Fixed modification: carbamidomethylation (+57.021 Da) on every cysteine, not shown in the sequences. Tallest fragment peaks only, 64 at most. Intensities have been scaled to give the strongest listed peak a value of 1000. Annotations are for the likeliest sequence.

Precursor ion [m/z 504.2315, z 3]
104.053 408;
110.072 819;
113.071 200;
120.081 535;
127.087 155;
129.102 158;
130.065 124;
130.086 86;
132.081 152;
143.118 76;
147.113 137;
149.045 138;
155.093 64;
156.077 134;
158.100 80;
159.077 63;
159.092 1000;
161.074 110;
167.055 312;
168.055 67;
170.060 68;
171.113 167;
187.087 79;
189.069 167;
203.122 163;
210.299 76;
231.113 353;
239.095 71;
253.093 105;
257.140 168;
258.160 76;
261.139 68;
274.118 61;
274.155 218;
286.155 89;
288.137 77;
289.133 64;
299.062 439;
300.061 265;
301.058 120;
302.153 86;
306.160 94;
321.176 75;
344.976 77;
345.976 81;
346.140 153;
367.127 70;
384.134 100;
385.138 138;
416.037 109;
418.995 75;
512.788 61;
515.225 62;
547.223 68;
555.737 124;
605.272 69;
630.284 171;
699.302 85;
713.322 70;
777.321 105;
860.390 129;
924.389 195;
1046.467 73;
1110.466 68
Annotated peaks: y1 (147.113), y3 (321.176), y6 (630.284), y7 (777.321), y8 (924.389), y9 (1110.466), y9(2+) (555.737), y10(2+) (605.272), y12(2+) (699.302), b2 (171.113), b3 (302.153), y1-H2O (129.102), y1-NH3 (130.086), y7-CH4SO (713.322), y8-CH4SO (860.390), y9-CH4SO (1046.467), y9-NH3(2+) (547.223), a2 (143.118), a3 (274.155), GM-CO internal (161.074), GM internal (189.069), HD internal (253.093), VW-CO internal (258.160), VW internal (286.155), GMV internal (288.137), imm(M) (104.053), imm(H) (110.072), imm(F) (120.081), imm(W) (159.092)
Best match: LGMVWFM(ox)GHDSSK
Match probability: 0.99
Mods: oxidation on M7
Molecular formula: C67H99N17O19S2
Theoretical neutral mass: 1509.6745 Da
Explained intensity: 55%
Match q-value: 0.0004
From protein: Chromosome partition protein MukE (mukE, Q8XDG1)
Position in protein: 156-168
Stretches of unproven order: G8-D10

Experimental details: Species: Escherichia coli. Experimental condition: strain: K-12 BW25113; material: cell lysate (soluble high molecular weight proteome); treatment: crosslinked with disuccinimidyl suberate; extract: SEC fractions pooled, SCX and hSAX fractionation; fraction: SCX 18, hSAX 10. Digestion enzyme: trypsin. These spectra were measured on Q Exactive.